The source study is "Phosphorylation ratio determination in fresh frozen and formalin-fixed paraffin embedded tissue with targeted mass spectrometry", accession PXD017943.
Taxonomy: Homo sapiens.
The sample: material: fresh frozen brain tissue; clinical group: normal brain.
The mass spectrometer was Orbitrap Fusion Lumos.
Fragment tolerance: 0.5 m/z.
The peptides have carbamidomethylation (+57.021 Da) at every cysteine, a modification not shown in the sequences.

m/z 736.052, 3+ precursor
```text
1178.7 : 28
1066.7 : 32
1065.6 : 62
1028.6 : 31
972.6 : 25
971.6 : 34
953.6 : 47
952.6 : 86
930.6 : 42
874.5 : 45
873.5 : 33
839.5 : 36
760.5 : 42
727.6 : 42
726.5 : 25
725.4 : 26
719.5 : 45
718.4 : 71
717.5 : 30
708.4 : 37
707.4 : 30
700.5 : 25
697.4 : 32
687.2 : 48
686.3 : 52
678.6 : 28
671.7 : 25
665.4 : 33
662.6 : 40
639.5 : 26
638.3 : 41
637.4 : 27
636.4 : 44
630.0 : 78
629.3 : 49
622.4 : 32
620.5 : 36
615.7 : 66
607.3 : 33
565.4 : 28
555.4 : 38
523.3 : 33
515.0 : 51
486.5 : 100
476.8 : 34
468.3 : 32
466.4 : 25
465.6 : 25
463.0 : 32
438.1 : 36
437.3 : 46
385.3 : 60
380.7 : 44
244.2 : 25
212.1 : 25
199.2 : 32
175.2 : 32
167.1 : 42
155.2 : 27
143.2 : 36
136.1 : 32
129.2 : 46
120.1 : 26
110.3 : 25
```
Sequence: ASLAASHSNLLLGPGGPPT(+79.97)PLR (confidence 99%)
PTMs: phosphorylation on T19
Formula: C94H157N28O31P
Theoretical neutral mass: 2205.1307 Da
Cleavages seen: 11 of 21
Neutral mass: 2205.134 Da
Residues the ladder does not order: A1-H7, P17-T19, P20-L21
Fragment ions:
y(1): 175.2
y(3): 385.3
y(6): 760.5
y(8): 874.5
y(9): 971.6
y(9)^2+: 486.5
y(10): 1028.6
y(10)^2+: 515.0
b(7): 638.3
b(8): 725.4
b(9): 839.5
b(10): 952.6
b(10)^2+: 476.8
b(11): 1065.6
b(12): 1178.7
y(5)-H3PO4: 565.4
y(10)-H3PO4: 930.6
a(3): 244.2
imm H: 110.3
b(10) isotope: 953.6
y(9) isotope: 972.6
b(11) isotope: 1066.7